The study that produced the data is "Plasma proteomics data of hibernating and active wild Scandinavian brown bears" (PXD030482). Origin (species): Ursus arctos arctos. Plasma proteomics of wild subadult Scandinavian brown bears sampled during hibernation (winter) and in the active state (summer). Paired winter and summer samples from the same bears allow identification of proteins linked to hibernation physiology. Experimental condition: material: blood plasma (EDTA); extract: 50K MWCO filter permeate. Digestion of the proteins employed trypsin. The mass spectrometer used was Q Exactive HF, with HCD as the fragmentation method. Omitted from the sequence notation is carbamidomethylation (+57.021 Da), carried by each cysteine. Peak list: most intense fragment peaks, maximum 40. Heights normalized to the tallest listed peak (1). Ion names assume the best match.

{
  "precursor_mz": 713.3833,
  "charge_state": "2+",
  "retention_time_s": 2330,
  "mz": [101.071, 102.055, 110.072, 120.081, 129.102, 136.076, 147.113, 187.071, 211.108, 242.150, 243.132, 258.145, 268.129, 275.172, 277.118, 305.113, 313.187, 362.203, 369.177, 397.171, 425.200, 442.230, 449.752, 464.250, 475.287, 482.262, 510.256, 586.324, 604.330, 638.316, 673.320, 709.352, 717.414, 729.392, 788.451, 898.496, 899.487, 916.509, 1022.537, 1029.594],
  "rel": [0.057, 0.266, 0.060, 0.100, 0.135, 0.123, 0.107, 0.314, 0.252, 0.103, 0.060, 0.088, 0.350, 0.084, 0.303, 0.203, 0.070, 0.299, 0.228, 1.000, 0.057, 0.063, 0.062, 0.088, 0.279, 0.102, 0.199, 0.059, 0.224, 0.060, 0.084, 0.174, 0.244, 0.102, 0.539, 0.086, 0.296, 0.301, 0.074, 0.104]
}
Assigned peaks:
147.113,y1
275.172,y2
362.203,y3
475.287,y4
604.330,y5
717.414,y6
788.451,y7
916.509,y8
1029.594,y9
211.108,b2
268.129,b3
397.171,b4
510.256,b5
638.316,b6
709.352,b7
129.102,y1-18
258.145,y2-17
586.324,y5-18
898.496,y8-18
899.487,y8-17
449.752,y8-18^2+
369.177,a4
482.262,a5
187.071,GE internal
242.150,IQ internal
243.132,EI internal
313.187,IQA internal
442.230,EIQA internal
101.071,immonium Q
102.055,immonium E
Peptide call: LN(-nh3)GEIQALELSQK
Chance of being right: 0.75
Other candidates: none of these 0.25
Precursor neutral mass: 1424.752 Da